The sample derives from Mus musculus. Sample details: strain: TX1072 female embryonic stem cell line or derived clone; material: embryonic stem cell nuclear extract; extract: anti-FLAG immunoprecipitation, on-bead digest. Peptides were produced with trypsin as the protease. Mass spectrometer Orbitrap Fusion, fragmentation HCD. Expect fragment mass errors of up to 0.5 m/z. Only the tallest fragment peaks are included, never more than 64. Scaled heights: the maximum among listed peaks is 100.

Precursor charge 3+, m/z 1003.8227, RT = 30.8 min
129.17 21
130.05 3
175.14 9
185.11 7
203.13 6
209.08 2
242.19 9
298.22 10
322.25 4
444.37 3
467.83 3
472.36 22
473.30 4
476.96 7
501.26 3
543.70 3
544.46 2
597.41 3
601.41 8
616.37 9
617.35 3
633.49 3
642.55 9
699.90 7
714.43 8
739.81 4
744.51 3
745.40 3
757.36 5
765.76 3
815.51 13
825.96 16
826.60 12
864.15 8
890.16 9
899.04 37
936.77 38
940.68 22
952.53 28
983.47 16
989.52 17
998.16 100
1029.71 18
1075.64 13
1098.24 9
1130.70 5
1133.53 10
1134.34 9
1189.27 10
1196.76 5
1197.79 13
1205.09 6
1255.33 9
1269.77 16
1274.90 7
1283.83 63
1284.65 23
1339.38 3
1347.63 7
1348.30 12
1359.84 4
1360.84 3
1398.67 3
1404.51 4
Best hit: TTLKGDQSWITKHDDSEDHTIEPLSR - 99%
PTMs: none | Elemental formula: C128H201N37O47 | Calculated mass: 3008.4476 Da | Error: -0.4 ppm | Organism: Mus musculus | Precursor neutral mass: 3008.446 Da | Order not shown by the fragments: S8-I10, S16-D18, P23-S25
Identified fragments: 175.14 -> y1, 472.36 -> y4, 601.41 -> y5, 714.43 -> y6, 815.51 -> y7, 952.53 -> y8, 476.96 -> y8++, 1398.67 -> y12, 699.90 -> y12++, 757.36 -> y13++, 825.96 -> y14++, 890.16 -> y15++, 940.68 -> y16++, 1133.53 -> y19++, 1197.79 -> y20++, 1255.33 -> y21++, 1347.63 -> y23++, 899.04 -> y23+++, 1404.51 -> y24++, 936.77 -> y24+++, 203.13 -> b2, 444.37 -> b4, 501.26 -> b5, 616.37 -> b6, 744.51 -> b7, 1130.70 -> b10, 1359.84 -> b12, 864.15 -> b15++, 1029.71 -> b18++, 1098.24 -> b19++, 1205.09 -> b21++, 1269.77 -> b22++, 185.11 -> b2-H2O, 298.22 -> b3-H2O, 989.52 -> a9, 642.55 -> y11++ or b17-H2O+++, 1283.83 -> y22++ or y11, 998.16 -> precursor-H2O+++, 473.30 -> y4 isotope, 617.35 -> b6 isotope, 1360.84 -> b12 isotope